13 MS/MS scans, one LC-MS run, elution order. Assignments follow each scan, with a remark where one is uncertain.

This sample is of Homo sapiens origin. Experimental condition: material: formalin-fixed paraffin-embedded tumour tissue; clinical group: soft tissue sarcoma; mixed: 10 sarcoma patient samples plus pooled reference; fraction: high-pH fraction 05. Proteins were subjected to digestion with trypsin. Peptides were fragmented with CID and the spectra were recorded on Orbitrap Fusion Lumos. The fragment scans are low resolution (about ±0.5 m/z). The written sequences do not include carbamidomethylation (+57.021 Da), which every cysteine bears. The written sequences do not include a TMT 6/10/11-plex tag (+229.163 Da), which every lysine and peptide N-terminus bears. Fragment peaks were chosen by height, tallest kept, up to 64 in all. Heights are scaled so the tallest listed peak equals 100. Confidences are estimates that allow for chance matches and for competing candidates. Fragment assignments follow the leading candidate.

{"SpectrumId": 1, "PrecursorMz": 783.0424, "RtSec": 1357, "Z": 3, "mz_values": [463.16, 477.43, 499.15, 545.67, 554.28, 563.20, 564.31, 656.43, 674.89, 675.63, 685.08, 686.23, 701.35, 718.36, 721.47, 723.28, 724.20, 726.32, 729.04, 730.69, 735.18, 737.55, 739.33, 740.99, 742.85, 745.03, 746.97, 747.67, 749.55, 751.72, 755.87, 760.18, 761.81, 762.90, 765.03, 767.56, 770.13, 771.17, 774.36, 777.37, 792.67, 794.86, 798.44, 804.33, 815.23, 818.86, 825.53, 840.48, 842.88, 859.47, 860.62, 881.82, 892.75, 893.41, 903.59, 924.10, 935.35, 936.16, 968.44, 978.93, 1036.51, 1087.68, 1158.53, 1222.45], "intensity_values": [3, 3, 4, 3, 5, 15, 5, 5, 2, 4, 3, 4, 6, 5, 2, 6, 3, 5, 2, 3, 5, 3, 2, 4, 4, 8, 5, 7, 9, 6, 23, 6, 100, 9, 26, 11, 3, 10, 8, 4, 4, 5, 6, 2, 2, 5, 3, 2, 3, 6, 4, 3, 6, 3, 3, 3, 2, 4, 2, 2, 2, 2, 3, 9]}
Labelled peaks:
- b3, 563.20
- y4, 701.35
- y6, 859.47
- y6 iso1, 860.62
- b8, 1036.51
- b10, 1222.45
Peptide call: M(+15.99)ADEAGSEADHEGTHSTK - 90%
Protein: Fibrinogen alpha chain (FGA, P02671); Species: Homo sapiens; Precursor neutral mass: 2346.105 Da

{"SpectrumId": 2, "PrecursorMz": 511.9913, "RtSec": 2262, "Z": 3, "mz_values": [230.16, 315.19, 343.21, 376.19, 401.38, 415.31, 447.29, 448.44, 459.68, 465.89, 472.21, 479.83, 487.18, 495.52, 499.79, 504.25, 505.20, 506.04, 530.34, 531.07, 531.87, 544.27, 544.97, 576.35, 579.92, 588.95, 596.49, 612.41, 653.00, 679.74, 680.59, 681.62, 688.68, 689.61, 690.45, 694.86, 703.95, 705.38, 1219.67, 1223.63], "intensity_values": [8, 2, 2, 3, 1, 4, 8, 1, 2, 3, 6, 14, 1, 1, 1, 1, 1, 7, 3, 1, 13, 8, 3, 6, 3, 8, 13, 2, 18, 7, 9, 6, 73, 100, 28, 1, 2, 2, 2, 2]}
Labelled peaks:
- b1, 343.21
- y1, 376.19
- b3(2+), 415.31
- y2, 447.29
- y2 iso1, 448.44
- b2, 472.21
- b4(2+), 479.83
- precursor-18(3+), 506.04
- y5(2+), 531.87
- b5(2+), 544.27
- y3, 576.35
- b6(2+), 579.92
- y6(2+), 596.49
- y4, 705.38
Peptide call: LEKEEAK - 99%
Protein: cAMP-dependent protein kinase type I-alpha regulatory subunit (PRKAR1A, P10644); Species: Homo sapiens; Precursor neutral mass: 1532.952 Da

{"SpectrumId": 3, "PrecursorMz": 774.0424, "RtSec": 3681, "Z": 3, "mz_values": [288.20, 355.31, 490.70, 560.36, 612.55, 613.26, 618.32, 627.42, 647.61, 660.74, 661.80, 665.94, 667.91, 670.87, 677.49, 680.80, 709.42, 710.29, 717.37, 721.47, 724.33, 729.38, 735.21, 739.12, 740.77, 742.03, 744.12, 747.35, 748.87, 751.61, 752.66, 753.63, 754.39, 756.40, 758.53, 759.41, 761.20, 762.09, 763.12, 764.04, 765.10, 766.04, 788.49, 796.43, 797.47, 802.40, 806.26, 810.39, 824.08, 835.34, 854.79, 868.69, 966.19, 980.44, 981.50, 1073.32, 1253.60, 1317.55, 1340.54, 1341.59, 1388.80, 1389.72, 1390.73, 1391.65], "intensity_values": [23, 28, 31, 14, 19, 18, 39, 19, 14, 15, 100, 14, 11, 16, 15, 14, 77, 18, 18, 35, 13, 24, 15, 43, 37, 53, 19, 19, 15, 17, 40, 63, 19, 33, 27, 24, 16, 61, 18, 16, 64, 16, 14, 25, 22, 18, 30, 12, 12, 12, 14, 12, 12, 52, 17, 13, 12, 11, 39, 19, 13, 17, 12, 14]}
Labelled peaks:
- y7(2+), 355.31
- y10(2+), 490.70
- y6, 612.55
- y13(2+), 613.26
- b10-18(2+), 661.80
- b10(2+), 670.87
- y7, 709.42
- y7 iso1, 710.29
- y8, 796.43
- b13(2+), 806.26
- b5, 835.34
- b14(2+), 854.79
- y10, 980.44
- b9, 1253.60
- b10, 1340.54
- b10 iso1, 1341.59
Peptide call: EAFEEMEGTSPSSPPPSGVR - 90%
Protein: Tensin-1 (TNS1, Q9HBL0); Species: Homo sapiens; Precursor neutral mass: 2319.105 Da

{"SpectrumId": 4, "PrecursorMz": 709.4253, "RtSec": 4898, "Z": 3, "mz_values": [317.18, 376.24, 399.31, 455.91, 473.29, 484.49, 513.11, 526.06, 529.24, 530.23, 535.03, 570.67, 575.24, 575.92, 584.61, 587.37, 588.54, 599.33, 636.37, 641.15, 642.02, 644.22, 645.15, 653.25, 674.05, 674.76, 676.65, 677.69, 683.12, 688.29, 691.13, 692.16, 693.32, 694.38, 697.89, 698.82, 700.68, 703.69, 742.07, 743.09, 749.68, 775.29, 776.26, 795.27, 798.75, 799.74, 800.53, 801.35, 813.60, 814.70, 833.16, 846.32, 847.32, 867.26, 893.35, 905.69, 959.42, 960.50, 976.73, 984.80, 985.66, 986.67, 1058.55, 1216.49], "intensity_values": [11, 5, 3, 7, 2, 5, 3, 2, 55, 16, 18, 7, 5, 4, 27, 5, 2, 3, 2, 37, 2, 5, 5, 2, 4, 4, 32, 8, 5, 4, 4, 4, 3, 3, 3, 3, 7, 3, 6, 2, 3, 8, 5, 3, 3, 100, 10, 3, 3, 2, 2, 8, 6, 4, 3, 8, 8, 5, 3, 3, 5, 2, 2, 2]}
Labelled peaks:
- y3, 317.18
- y5, 529.24
- y5 iso1, 530.23
- b6(2+), 535.03
- b7(2+), 584.61
- b1, 587.37
- b1 iso1, 588.54
- b8(2+), 641.15
- y6, 644.22
- b9(2+), 676.65
- b10(2+), 742.07
- y7, 775.29
- y7 iso1, 776.26
- b11(2+), 799.74
- y8, 846.32
- b13(2+), 905.69
- y9, 959.42
- y9 iso1, 960.50
- y10, 1058.55
- y12, 1216.49
Peptide call: KPLIGTVLAMDPDAAR - 99%
Protein: Cadherin-5 (CDH5, P33151); Species: Homo sapiens; Precursor neutral mass: 2125.254 Da

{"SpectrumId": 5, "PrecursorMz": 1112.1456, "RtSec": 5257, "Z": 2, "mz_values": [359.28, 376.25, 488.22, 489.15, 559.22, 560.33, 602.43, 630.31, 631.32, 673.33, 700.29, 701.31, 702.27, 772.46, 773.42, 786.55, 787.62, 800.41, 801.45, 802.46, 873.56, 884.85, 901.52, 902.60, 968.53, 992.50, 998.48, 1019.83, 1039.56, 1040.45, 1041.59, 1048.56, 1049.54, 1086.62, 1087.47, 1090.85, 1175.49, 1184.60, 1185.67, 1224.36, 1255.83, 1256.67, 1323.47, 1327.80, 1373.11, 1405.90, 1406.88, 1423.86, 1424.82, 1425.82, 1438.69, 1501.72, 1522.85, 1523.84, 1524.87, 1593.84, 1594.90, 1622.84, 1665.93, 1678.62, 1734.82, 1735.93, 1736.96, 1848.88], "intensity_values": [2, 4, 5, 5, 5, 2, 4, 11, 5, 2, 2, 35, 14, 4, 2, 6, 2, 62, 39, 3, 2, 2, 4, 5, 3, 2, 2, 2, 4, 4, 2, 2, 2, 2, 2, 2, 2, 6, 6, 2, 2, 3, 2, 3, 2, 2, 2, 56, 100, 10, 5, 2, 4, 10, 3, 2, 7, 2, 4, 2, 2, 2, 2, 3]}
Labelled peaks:
- y1, 376.25
- b2, 488.22
- b3, 559.22
- b3 iso1, 560.33
- y3, 602.43
- b4, 630.31
- b4 iso1, 631.32
- b5, 701.31
- b5 iso1, 702.27
- a6, 772.46
- y5, 786.55
- y5 iso1, 787.62
- b6, 800.41
- b6 iso1, 801.45
- y6, 901.52
- b8, 968.53
- b9, 1039.56
- y9, 1184.60
- y10, 1255.83
- y12, 1423.86
- y13, 1522.85
- b16, 1734.82
Peptide call: EEAAAVPAAAPDDLALLK - 99%
Protein: Protein LYRIC (MTDH, Q86UE4); Species: Homo sapiens; Precursor neutral mass: 2222.277 Da

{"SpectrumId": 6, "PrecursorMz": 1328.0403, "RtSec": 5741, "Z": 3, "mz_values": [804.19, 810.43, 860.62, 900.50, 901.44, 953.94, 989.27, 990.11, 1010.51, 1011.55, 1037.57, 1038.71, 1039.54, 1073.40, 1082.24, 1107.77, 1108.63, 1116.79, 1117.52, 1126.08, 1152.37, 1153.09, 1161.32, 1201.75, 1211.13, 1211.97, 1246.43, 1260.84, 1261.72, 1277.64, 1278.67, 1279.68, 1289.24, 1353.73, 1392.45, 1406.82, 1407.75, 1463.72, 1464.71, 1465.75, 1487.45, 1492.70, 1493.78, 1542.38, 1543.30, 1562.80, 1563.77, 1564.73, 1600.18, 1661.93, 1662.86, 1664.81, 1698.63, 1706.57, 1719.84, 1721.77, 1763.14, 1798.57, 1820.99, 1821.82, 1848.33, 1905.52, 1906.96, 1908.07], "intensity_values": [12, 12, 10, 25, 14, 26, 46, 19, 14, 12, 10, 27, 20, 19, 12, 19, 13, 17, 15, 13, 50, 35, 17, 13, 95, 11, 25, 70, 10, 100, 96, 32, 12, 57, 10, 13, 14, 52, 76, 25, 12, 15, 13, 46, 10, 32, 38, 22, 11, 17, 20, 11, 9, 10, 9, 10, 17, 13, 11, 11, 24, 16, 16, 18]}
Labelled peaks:
- b12(2+), 804.19
- y7, 810.43
- b13(2+), 860.62
- b6, 900.50
- b6 iso1, 901.44
- y19(2+) or b15(2+), 953.94
- b16(2+), 989.27
- y9, 1010.51
- b7, 1037.57
- b17(2+), 1038.71
- b18(2+), 1082.24
- b19-18(2+), 1116.79
- b20(2+), 1161.32
- b21-18(2+), 1201.75
- y12, 1277.64
- y12 iso1, 1278.67
- y13, 1406.82
- y14, 1463.72
- b10, 1492.70
- b10 iso1, 1493.78
- y15, 1562.80
- y15 iso1, 1563.77
- y16, 1661.93
- y16 iso1, 1662.86
- b13, 1719.84
- y19, 1906.96
- y19 iso1, 1908.07
Peptide call: ILTVEDHYYEGGIGEAVSSAVVGEPGITVTHLAVNR - 90%
Protein: Transketolase (TKT, P29401); Species: Homo sapiens; Precursor neutral mass: 3981.099 Da

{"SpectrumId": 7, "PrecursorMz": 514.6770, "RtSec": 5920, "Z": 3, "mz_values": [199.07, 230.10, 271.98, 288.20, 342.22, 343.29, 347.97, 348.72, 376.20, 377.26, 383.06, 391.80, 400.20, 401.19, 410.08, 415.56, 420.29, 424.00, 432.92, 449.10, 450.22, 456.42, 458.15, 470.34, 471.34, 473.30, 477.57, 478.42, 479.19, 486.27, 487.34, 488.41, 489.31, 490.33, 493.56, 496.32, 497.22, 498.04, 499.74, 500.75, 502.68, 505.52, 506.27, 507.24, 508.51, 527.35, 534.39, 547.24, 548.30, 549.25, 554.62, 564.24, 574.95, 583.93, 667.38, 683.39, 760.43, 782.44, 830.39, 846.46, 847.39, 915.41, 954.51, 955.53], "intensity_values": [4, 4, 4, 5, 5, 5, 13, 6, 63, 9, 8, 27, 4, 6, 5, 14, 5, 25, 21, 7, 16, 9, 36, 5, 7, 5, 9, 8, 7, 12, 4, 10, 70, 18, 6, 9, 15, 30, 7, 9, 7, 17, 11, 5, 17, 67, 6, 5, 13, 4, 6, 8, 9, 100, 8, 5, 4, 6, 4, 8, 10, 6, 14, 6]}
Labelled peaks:
- y1, 376.20
- y1 iso1, 377.26
- b5(2+), 391.80
- b6(2+), 420.29
- y2, 489.31
- y2 iso1, 490.33
- b8(2+), 527.35
- b9-18(2+), 574.95
- b9(2+), 583.93
- b4, 683.39
- y5, 760.43
- b5, 782.44
- b7, 954.51
- b7 iso1, 955.53
Peptide call: LQVLVGDVLK - 99%
Protein: Dimethyladenosine transferase (DIMT1, Q9UNQ2); Species: Homo sapiens; Precursor neutral mass: 1541.009 Da

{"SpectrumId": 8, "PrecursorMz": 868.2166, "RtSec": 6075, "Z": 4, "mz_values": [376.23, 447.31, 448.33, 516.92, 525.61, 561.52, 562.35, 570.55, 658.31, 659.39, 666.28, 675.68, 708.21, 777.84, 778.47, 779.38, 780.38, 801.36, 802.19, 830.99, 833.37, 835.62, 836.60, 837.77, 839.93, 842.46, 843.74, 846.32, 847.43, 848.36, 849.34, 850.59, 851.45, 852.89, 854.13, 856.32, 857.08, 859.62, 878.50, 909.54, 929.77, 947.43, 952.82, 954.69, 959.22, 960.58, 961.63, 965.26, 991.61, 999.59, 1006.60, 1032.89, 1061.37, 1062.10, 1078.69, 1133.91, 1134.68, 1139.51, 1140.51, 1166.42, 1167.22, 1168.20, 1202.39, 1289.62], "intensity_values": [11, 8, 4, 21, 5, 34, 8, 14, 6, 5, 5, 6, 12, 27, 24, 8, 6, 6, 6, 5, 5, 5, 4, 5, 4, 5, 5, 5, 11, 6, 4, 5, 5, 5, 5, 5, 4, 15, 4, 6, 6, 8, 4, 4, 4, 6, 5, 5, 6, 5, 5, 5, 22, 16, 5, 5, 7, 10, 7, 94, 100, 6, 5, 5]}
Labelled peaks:
- b8(2+), 570.55
- b3, 666.28
- y18(3+), 777.84
- y16(2+) or b17(2+), 1061.37
- b8, 1139.51
- b8 iso1, 1140.51
- y18(2+), 1166.42
Peptide call: SYWLSTTAPLPMM(+15.99)PVAEDEIKPYISR - 50% or SYWLSTTAPLPM(+15.99)MPVAEDEIKPYISR - 35%
Same sequence; the site is what is uncertain.
Protein: Collagen alpha-2(IV) chain (COL4A2, P08572); Species: Homo sapiens; Precursor neutral mass: 3468.837 Da

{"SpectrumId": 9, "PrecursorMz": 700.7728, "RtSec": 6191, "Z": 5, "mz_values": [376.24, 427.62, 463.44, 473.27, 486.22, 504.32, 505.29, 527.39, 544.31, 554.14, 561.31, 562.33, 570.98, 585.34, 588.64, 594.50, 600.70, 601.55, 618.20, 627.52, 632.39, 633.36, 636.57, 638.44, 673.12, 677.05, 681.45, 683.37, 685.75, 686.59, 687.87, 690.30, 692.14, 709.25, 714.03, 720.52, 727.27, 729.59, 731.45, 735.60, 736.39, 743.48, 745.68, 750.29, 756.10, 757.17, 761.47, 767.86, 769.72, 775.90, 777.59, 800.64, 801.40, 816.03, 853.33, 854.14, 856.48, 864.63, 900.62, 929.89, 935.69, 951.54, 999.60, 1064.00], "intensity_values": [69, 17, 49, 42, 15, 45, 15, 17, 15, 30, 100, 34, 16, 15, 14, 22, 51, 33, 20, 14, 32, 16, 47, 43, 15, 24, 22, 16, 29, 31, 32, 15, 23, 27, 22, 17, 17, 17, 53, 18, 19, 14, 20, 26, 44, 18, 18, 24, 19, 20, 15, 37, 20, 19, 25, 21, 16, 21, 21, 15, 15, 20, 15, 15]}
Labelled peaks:
- y1, 376.24
- b2, 486.22
- y2, 504.32
- y2 iso1, 505.29
- y3-17, 544.31
- y3, 561.31
- y3 iso1, 562.33
- b3, 585.34
- y4, 632.39
- y4 iso1, 633.36
- y10(2+), 638.44
- y11(2+), 687.87
- y5, 761.47
- y13(2+), 816.03
- b16(2+), 864.63
- b18(2+), 935.69
- b19(2+), 999.60
Peptide call: QQVEGTAQEAVSAAGAAAQQVVDQATEAGQK - 90%
Protein: Adipogenesis regulatory factor (ADIRF, Q15847); Species: Homo sapiens; Precursor neutral mass: 3498.828 Da

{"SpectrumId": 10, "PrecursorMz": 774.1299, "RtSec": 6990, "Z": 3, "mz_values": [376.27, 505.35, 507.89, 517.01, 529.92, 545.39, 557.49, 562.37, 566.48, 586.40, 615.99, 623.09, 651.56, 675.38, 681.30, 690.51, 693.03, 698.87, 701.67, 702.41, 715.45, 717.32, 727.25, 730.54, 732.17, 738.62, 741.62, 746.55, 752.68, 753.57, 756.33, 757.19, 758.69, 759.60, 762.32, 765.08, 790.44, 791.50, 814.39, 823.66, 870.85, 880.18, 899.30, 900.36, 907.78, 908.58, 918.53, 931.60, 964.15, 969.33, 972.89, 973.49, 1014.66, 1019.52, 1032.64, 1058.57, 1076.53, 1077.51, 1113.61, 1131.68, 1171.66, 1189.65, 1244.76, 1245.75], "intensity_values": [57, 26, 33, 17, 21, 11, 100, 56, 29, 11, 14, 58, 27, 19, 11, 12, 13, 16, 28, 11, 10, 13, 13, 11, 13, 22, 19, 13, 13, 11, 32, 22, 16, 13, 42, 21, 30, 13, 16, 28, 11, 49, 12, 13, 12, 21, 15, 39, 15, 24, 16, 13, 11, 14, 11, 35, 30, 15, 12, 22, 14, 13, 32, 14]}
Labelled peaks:
- y1, 376.27
- y2, 505.35
- b9-18(2+), 557.49
- y3, 562.37
- b9(2+), 566.48
- b10(2+), 623.09
- b11(2+), 651.56
- y4, 675.38
- b4, 690.51
- b12-18(2+), 693.03
- b12(2+), 702.41
- y5, 790.44
- y5 iso1, 791.50
- b14(2+), 823.66
- b15(2+), 880.18
- b16(2+), 908.58
- y6, 918.53
- b7, 931.60
- b17(2+), 973.49
- y7, 1019.52
- b8, 1032.64
- y8-18, 1058.57
- y8, 1076.53
- y8 iso1, 1077.51
- b9, 1131.68
- y9, 1189.65
- b10, 1244.76
- b10 iso1, 1245.75
Peptide call: FISIAGLTVLGTQDLGEK - 99%
Protein: Collagen alpha-3(V) chain (COL5A3, P25940); Species: Homo sapiens; Precursor neutral mass: 2319.368 Da

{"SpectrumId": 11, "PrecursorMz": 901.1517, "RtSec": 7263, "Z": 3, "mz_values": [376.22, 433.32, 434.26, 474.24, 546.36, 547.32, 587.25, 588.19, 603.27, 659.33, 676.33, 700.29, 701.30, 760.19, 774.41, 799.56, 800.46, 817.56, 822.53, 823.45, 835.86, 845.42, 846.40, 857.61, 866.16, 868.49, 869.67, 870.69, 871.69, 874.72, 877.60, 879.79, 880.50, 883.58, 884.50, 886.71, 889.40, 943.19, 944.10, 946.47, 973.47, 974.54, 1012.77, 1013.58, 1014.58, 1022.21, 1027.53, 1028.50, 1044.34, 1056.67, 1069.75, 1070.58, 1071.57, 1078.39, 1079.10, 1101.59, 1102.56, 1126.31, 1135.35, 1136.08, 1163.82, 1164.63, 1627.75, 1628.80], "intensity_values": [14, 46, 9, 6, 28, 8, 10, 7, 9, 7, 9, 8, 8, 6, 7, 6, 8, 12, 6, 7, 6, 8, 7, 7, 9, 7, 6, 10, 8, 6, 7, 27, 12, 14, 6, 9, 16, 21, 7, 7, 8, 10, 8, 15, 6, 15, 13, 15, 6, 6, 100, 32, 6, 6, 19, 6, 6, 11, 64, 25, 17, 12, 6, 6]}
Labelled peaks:
- y1, 376.22
- y2, 433.32
- y2 iso1, 434.26
- b2-18, 474.24
- y3, 546.36
- y3 iso1, 547.32
- b4, 676.33
- y6-18, 799.56
- y6-17, 800.46
- y6, 817.56
- b5, 823.45
- b6, 880.50
- b14(2+), 943.19
- y7, 946.47
- y16(2+), 1013.58
- b16(2+), 1022.21
- b7, 1027.53
- y8-18, 1056.67
- b17-18(2+) or y17(2+), 1069.75
- b18-18(2+), 1126.31
- b18(2+), 1135.35
- b19(2+), 1163.82
- b12, 1627.75
- b12 iso1, 1628.80
Peptide call: DFAIFGFDEDLQQEGTLLGK - 99%
Protein: SUN domain-containing protein 2 (SUN2, Q9UH99); Species: Homo sapiens; Precursor neutral mass: 2700.433 Da

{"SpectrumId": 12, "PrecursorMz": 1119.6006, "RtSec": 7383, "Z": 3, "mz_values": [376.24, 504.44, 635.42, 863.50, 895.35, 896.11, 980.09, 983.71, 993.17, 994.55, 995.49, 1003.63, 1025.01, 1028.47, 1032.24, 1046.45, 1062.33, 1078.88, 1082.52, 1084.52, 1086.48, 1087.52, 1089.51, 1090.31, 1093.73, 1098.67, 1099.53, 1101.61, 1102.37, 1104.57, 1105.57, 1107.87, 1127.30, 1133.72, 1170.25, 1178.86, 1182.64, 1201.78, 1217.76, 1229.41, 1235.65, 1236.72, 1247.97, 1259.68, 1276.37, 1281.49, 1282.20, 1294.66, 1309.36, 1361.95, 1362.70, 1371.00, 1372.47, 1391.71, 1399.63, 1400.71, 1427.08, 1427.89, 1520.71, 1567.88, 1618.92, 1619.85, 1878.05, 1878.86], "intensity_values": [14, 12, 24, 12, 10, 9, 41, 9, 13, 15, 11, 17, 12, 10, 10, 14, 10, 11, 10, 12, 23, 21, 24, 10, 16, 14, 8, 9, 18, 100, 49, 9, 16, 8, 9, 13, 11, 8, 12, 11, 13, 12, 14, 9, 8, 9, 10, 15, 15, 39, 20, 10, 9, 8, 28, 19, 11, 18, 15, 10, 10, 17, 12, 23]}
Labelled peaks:
- y1, 376.24
- y2, 504.44
- y3, 635.42
- y5, 863.50
- y6, 994.55
- y6 iso1, 995.49
- y19(2+), 1078.88
- b9-18, 1086.48
- b9, 1104.57
- b9 iso1, 1105.57
- y20(2+), 1127.30
- y9-18, 1217.76
- y9, 1235.65
- y9 iso1, 1236.72
- b24(2+), 1247.97
- b26(2+), 1361.95
- b12, 1399.63
- b12 iso1, 1400.71
- y28(2+), 1520.71
- b14, 1567.88
Peptide call: SVADGQESTPPTPAPTSGIVGALMEVMQK - 98%
Protein: Actin nucleation-promoting factor WASL (WASL, O00401); Species: Homo sapiens; Precursor neutral mass: 3355.780 Da

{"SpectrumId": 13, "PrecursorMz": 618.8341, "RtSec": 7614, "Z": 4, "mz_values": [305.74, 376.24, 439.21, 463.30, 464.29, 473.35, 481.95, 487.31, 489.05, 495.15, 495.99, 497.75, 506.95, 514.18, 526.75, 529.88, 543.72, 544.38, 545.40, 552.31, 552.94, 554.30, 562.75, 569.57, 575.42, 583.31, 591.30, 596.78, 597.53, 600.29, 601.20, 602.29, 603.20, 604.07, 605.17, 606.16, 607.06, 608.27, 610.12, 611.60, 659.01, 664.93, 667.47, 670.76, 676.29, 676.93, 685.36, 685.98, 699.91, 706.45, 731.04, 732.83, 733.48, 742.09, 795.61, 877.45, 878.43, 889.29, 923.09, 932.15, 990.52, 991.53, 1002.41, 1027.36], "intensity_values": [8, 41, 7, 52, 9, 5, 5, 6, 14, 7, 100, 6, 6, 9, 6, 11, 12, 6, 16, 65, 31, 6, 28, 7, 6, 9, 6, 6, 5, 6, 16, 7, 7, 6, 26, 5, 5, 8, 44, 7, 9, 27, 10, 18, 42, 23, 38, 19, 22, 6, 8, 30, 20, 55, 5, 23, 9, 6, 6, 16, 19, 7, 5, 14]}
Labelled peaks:
- y3(2+), 305.74
- y1, 376.24
- y2, 463.30
- y2 iso1, 464.29
- b7(2+), 495.99
- b8(2+), 552.31
- y10(2+), 685.36
- b4, 706.45
- b11(2+), 731.04
- y11(2+), 742.09
- b6, 877.45
- b6 iso1, 878.43
- b15(2+), 932.15
- b7, 990.52
- b7 iso1, 991.53
Peptide call: LDFTGNLIEDIEDGTFSK - 99%
Protein: Mimecan (OGN, P20774); Species: Homo sapiens; Precursor neutral mass: 2471.307 Da